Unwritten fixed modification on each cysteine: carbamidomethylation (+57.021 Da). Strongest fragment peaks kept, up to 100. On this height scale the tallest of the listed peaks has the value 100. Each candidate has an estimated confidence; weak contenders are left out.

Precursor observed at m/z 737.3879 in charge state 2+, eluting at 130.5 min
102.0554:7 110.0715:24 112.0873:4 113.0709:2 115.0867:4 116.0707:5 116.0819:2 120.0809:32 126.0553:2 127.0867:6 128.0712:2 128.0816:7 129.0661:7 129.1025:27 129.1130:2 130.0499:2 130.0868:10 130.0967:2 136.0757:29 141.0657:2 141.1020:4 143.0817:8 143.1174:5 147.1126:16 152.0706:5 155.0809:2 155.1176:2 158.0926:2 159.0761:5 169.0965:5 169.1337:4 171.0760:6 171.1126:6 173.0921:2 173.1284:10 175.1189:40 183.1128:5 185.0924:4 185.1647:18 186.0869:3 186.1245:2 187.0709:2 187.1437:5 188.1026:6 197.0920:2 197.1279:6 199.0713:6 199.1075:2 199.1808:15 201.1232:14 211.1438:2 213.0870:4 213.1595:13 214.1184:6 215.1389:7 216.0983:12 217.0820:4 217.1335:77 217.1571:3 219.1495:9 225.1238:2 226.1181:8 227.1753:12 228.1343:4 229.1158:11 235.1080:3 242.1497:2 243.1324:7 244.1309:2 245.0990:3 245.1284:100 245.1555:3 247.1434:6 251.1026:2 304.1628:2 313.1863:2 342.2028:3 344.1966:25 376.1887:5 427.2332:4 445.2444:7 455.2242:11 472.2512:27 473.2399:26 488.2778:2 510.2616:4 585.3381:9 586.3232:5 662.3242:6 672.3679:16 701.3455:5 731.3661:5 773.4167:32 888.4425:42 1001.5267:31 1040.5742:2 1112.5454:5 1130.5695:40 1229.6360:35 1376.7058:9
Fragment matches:
175.1189  y1
304.1628  y2
472.2512  y4
585.3381  y5
672.3679  y6
773.4167  y7
888.4425  y8
1001.5267  y9
1130.5695  y10
1229.6360  y11
1376.7058  y12
245.1284  b2
344.1966  b3
473.2399  b4
586.3232  b5
701.3455  b6
158.0926  y1-NH3
455.2242  b4-H2O
217.1335  a2
445.2444  a4
141.1020  PA-CO internal
169.0965  PA internal
173.1284  SL-CO internal
183.1128  SL-H2O internal
199.0713  DT-H2O internal
201.1232  SL internal
211.1438  LP internal
215.1389  EL-CO internal
217.0820  DT internal
219.1495  FV-CO internal
225.1238  EL-H2O internal
243.1324  EL internal
247.1434  FV internal
342.2028  VEL internal
376.1887  FVE internal
102.0554  E immonium
112.0873  R-NH3 immonium
120.0809  F immonium
129.1130  R immonium
Ranking:
- PFVELDTSLPAER [90%]
Modifications: none
Formula: C66H104N16O22
Calculated monoisotopic mass: 1472.7511 Da
Error: +6.9 ppm
Cleavages seen: 11 of 12
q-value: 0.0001
Residues the ladder does not order: P10-A11

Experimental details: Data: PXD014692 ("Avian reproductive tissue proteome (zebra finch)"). Source organism: Taeniopygia guttata. Sample details: run type: fraction series; extract: RIPA buffer protein extract, SDS-PAGE in-gel tryptic digest. Digestion protease: trypsin. Fragmentation: HCD; instrument: Q Exactive.